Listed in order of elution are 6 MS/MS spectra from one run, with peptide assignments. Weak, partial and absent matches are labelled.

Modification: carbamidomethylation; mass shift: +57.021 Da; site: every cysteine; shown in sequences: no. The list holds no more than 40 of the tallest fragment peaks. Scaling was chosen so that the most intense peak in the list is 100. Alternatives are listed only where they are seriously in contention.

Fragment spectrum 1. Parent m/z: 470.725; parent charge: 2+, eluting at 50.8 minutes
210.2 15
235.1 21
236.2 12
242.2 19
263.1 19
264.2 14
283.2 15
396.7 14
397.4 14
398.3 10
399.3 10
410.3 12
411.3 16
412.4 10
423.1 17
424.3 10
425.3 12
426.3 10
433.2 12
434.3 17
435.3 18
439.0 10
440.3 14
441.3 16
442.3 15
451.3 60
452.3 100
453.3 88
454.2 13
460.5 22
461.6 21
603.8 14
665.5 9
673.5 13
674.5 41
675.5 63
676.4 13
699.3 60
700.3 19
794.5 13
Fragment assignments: 699.3 y5, 700.3 y5 M+1, 242.2 b2, 423.1 y3, 794.5 b6, 665.5 b5
Best match: IKFEM[Oxidation]EQ (tentative, 40%)
Observed mass: 939.435 Da

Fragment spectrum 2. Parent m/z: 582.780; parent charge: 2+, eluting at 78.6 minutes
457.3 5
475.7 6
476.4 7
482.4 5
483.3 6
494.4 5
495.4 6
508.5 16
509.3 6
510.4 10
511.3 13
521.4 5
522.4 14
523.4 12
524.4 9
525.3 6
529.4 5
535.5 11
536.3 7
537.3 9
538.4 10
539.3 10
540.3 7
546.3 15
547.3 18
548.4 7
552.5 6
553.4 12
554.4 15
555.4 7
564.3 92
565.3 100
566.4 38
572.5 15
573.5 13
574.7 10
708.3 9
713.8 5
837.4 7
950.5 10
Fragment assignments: 508.5 b9 2+, 522.4 y4, 950.5 y8, 708.3 y6, 837.4 y7, 457.3 b4
Best match: TLLEGEESRM (leaning, 70%)
Observed mass: 1163.545 Da

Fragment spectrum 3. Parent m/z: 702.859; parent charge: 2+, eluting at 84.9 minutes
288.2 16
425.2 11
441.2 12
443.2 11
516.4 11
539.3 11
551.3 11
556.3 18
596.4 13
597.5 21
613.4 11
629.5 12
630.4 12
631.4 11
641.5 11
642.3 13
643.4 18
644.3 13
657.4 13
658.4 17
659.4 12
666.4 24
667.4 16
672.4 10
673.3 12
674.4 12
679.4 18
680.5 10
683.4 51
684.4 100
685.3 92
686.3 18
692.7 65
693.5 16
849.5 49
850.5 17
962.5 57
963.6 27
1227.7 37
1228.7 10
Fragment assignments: 962.5 y9, 849.5 y8, 963.6 y9 M+1, 679.4 y6, 556.3 b6, 850.5 y8 M+1, 596.4 b7-NH3, 425.2 b5-H2O or y8 2+, 539.3 b6-NH3, 613.4 b7, 443.2 b5, 551.3 y5, 680.5 y6 M+1
Best match: AGQSVIGLQMGTN[Deamidated]K (leaning, 75%)
Observed mass: 1403.703 Da

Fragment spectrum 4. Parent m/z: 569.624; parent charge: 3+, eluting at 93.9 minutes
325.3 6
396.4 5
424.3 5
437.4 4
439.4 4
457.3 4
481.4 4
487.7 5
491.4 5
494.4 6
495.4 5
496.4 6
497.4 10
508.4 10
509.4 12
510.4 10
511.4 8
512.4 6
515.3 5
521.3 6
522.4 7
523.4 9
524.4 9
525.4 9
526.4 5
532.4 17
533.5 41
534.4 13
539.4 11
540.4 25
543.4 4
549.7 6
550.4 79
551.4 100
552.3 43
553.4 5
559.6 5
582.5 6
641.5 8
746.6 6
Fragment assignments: 533.5 b9 2+, 524.4 b9-H2O 2+, 641.5 y6, 325.3 b3-H2O, 543.4 b5
Best match: TIQAEFQCSPGQIVK isolated at M+1 (tentative, 55%)
Observed mass: 1705.850 Da (M+1 peak)

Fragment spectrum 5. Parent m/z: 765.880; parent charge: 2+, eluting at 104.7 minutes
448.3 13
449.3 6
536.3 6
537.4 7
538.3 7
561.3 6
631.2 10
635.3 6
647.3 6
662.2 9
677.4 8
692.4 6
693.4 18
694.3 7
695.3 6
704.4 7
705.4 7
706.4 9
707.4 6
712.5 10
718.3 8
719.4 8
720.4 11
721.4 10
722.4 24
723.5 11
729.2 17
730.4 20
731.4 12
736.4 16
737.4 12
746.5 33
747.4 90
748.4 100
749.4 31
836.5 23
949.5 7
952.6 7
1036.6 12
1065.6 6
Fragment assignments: 749.4 y7, 836.5 y8, 448.3 y4, 1036.6 y10, 677.4 b6-H2O, 949.5 y9, 561.3 y5
Best match: [Formyl]-DSTYSLSSTLTLSK (tentative, 60%) or DS[Formyl]TYSLSSTLTLSK (doubtful, 15%) or DST[Formyl]YSLSSTLTLSK (doubtful, 5%)
Positional isomers that this scan does not fully resolve.
Observed mass: 1529.745 Da

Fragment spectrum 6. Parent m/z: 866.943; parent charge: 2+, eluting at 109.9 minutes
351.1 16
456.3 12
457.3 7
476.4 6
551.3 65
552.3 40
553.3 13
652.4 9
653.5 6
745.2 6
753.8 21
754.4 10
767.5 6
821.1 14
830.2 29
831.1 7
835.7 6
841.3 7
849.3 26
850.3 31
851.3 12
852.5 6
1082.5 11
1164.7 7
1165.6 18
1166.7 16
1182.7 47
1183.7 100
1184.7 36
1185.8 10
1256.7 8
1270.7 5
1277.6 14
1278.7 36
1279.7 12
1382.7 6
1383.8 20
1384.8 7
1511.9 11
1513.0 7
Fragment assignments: 551.3 y5, 1182.7 b11, 1165.6 b11-NH3, 351.1 y3, 1166.7 b11-NH3 M+1, 1277.6 y12, 456.3 b4, 652.4 b6, 1164.7 b11-H2O, 767.5 b7, 1382.7 b13
Best match: LTLQPVDNSTISLQM[Oxidation]G (fairly confident, 90%)
Share of listed intensity explained: 30%
Protein match: Calponin-3 (CNN3, Q15417)
Observed mass: 1731.871 Da
Residues the ladder does not order: L1-Q4, P5-V6, N8-I11, S12-L13, Q14-G16

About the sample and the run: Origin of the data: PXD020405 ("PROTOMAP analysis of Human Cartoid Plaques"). The sample was obtained from Homo sapiens. 100 µg protein extract separated on 10% SDS-PAGE; each lane cut into 22 bands, in-gel trypsin digestion; label-free LC-MS/MS on LTQ or LTQ Orbitrap Velos. Recorded for this sample: material: carotid atherosclerotic plaque tissue; clinical group: carotid atherosclerosis; method: SDS-PAGE in-gel tryptic digest, label-free LC-MS/MS; fraction: gel band 18. Enzyme used for proteolysis: trypsin. The technique used to fragment the peptides was CID. Low-resolution MS/MS; allow 0.5 m/z on fragment masses.